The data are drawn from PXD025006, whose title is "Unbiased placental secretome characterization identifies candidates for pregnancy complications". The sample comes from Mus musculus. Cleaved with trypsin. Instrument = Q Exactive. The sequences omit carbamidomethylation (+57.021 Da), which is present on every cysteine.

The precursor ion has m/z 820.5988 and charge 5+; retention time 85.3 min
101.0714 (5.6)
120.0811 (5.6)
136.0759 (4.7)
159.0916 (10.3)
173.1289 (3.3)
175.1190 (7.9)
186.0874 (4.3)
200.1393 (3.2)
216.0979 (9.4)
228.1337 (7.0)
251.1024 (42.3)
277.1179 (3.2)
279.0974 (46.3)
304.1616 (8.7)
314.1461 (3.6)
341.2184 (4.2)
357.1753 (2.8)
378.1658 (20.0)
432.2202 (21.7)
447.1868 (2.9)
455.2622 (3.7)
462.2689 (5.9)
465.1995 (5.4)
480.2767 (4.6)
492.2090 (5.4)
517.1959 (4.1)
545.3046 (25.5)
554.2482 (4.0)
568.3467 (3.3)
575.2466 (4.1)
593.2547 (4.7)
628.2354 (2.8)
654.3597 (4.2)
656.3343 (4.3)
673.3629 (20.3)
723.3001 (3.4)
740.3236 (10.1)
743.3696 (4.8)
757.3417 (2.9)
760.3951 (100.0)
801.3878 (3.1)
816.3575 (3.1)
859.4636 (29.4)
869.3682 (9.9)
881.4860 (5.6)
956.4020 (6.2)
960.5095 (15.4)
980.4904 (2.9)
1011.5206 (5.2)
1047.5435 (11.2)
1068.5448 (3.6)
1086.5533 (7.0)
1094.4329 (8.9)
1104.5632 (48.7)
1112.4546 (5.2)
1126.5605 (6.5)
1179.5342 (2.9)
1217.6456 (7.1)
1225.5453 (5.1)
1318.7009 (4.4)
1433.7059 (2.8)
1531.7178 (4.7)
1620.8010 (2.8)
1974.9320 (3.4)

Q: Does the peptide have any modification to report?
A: None.

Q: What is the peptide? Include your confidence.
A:
  DYVSQFESSSLGQQLNLNLLENWDTLGSTVSQLQER 90%

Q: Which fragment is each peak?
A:
101.0714 Imm-Q
120.0811 Imm-F
136.0759 Imm-Y
159.0916 Imm-W
175.1190 y1
186.0874 int. GQ
200.1393 int. LN-CO
216.0979 int. SQ
228.1337 int. LN
251.1024 a2
277.1179 int. FE
279.0974 b2
304.1616 y2
314.1461 int. GQQ
341.2184 int. LNL
357.1753 int. LEN
378.1658 b3
432.2202 y3
447.1868 b4-H2O
455.2622 int. LNLN
465.1995 b4
492.2090 int. SQFE
545.3046 y4
575.2466 b5-H2O
593.2547 b5
656.3343 y5-NH3
673.3629 y5
723.3001 b6-NH3
740.3236 b6
743.3696 y6-NH3
760.3951 y6
859.4636 y7
869.3682 b7
956.4020 b8
960.5095 y8
1047.5435 y9
1086.5533 y10-H2O
1104.5632 y10
1112.4546 b10-H2O
1217.6456 y11
1225.5453 b11-H2O
1318.7009 y12